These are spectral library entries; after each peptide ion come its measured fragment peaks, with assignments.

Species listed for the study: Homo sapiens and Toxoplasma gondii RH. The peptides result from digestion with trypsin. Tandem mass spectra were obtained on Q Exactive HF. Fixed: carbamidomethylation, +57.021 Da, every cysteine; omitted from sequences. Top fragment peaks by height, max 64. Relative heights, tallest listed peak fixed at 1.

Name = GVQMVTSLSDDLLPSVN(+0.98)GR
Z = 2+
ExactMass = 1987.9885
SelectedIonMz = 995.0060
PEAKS
129.103,0.013 = a2|157.097,0.010 = b2|175.120,0.018 = y1
232.141,0.133 = y2|260.108,0.013 = internal QM|285.156,0.116 = b3
330.141,0.010 = y3-NH3|339.203,0.020|340.198,0.011
342.146,0.013|347.168,0.095 = y3|359.171,0.017
399.177,0.018|416.197,0.057 = b4|422.244,0.011
442.203,0.019|446.236,0.013 = y4|450.234,0.020
467.264,0.010|470.244,0.011|498.239,0.020 = b5-NH3
515.263,0.053 = b5|517.246,0.014|526.259,0.012
533.267,0.014 = y5|570.289,0.019|586.264,0.018
598.305,0.015 = b6-H2O|613.296,0.064 = y6-NH3|616.318,0.019 = b6
621.300,0.019|630.322,0.694 = y6|660.344,0.011
677.315,0.011|685.344,0.017|699.339,0.028
703.349,0.013 = b7|714.331,0.023|743.408,0.102 = y7
798.425,0.026 = b8-H2O|856.492,0.202 = y8|971.516,0.182 = y9
976.494,0.067|1086.542,0.175 = y10|1173.575,0.668 = y11
1286.674,0.242 = y12|1373.694,0.438 = y13|1474.743,1.000 = y14
1573.807,0.242 = y15
$$$$
Match probability: 99%

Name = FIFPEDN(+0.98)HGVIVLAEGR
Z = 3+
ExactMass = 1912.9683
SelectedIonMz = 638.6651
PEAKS
120.081,0.099 = Imm-F|143.118,0.034|173.093,0.032
175.119,0.039 = y1|197.129,0.033|233.165,0.192 = a2
261.160,0.086 = b2|300.155,0.035|307.142,0.043
387.663,0.045|430.276,0.101|432.222,0.071 = y4
435.191,0.037|457.157,0.054 = internal PEDN(+0.98)|485.725,0.086
517.280,0.095|525.806,0.062 = y10++|530.304,0.072
545.305,0.272 = y5|599.838,0.165|616.345,0.353
640.835,0.056 = y12++|644.374,0.254 = y6|646.257,0.175
655.365,0.032|667.365,0.348|675.383,0.040
696.347,0.053 = y13-H2O++|697.898,0.096|726.445,0.080
729.427,0.294|732.285,0.035|735.866,0.087
741.423,0.035|744.875,0.240 = y14-H2O++|752.409,0.193
753.885,0.416 = y14++|757.458,0.425 = y7|759.320,0.039
763.358,0.068|774.319,0.338|780.448,0.287
794.395,0.041|804.440,0.045|818.407,0.109 = y15-H2O++
827.418,0.111 = y15++|840.457,0.081|851.487,0.615
856.507,0.220|863.393,0.080|887.395,0.229
892.389,0.077|913.548,1.000 = y9|923.491,0.073
928.534,0.265|964.570,0.363|970.446,0.091
1020.462,0.095|1029.558,0.208|1050.604,0.569 = y10
1059.498,0.116|1111.642,0.343|1187.546,0.201
1198.671,0.796
$$$$
Match probability: 95%

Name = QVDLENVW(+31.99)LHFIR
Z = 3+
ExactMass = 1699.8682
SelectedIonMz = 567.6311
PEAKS
110.072,0.031 = Imm-H|120.081,0.110 = Imm-F|129.103,0.031
136.076,0.045|174.056,0.038|175.119,0.144 = y1
182.129,0.057|183.113,0.133|199.181,0.030
200.140,0.108 = a2|201.124,0.154 = internal DL-CO|211.108,0.040 = b2-NH3
228.134,0.105 = b2|229.118,0.070 = internal DL|286.670,0.033 = y4++
288.203,0.048 = y2|325.150,0.127 = b3-H2O|343.162,0.261 = b3
358.161,0.055 = internal DLE|367.198,0.032|390.179,0.032
396.158,0.048|411.225,0.064|421.277,0.030
428.246,0.037|435.274,0.320 = y3|438.235,0.095 = b4-H2O
456.247,0.115 = b4|470.298,0.083|472.208,0.033 = internal DLEN
500.228,0.116|501.781,0.111 = y7++|503.315,0.092
506.779,0.054|520.326,0.046|543.324,0.046
555.310,0.043 = y4-NH3|572.335,0.735 = y4|583.393,0.051
597.296,0.054|614.320,0.306 = y9-H2O++|616.404,0.139
625.300,0.052 = b10-NH3++|630.360,0.415|631.360,0.757
642.305,0.184|643.305,0.308|681.321,0.310 = b6-H2O
685.416,0.603 = y5|729.487,0.115|743.445,0.204
778.367,0.124|780.382,0.283|797.414,0.113
806.368,0.422|842.578,0.215|859.475,0.146
886.454,0.414 = y6-NH3|903.489,1.000 = y6|913.455,0.103
1002.554,0.497 = y7|1012.549,0.116|1116.597,0.702 = y8
1245.650,0.193 = y9
$$$$
Match probability: 90%